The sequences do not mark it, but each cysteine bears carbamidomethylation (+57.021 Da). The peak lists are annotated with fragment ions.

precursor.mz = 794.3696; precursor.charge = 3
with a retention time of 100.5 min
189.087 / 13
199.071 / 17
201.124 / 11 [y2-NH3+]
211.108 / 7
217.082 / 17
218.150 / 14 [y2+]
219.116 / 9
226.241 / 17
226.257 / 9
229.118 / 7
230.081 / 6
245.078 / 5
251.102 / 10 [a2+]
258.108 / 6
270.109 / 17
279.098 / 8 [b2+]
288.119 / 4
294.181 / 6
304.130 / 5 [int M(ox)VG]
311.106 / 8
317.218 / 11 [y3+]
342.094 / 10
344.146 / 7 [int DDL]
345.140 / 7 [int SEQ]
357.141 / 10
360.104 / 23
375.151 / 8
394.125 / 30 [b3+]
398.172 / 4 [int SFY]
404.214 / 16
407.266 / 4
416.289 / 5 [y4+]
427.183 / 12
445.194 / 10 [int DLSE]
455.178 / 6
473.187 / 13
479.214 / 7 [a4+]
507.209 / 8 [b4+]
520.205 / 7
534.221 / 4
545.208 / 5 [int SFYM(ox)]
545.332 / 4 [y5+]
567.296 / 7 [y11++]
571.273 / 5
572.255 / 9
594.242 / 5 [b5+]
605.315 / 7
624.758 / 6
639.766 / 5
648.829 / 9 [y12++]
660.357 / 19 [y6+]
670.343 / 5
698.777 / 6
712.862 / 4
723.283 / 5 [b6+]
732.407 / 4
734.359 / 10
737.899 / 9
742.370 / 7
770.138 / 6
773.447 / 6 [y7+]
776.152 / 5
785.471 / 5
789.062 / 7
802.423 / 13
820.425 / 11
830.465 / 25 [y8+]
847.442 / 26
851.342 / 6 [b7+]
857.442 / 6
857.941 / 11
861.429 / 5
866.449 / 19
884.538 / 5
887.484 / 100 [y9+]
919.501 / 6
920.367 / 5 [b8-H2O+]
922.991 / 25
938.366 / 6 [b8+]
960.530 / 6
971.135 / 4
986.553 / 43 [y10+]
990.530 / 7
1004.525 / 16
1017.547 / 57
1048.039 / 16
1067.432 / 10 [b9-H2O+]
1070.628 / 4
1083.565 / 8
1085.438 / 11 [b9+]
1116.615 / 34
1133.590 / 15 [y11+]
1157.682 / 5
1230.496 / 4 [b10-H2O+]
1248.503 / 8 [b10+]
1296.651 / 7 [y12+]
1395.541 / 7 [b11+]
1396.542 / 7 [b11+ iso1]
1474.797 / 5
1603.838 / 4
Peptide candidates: {"YDDLSEQSFYM(ox)VGGIDEVVAK": "very high"}
Modified residues: oxidation on M11; Elemental formula: C105H157N23O38S; Calculated mass: 2380.0781 Da; Precursor error: +3.7 ppm; Bond coverage: 18 of 20
Apparently also in the isolation window: EDDIVGILETEDIK (2+), giving 245.078 b2+, 360.104 b3+, 473.187 b4+, 572.255 b5+, 605.315 y5+, 734.359 y6+, 847.442 y7+, 960.530 y8+, 1017.547 y9+, 1116.615 y10+

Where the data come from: Species: Arabidopsis thaliana. Conditions of this sample: strain: Col-0; genotype: wild type; material: shoot; treatment: abscisic acid (ABA); dose: 50 µM; time: 90 min; extract: phosphopeptide enrichment (HAMMOC). The peptides come from proteins digested with trypsin. Fragmentation by HCD; spectra measured on Q Exactive.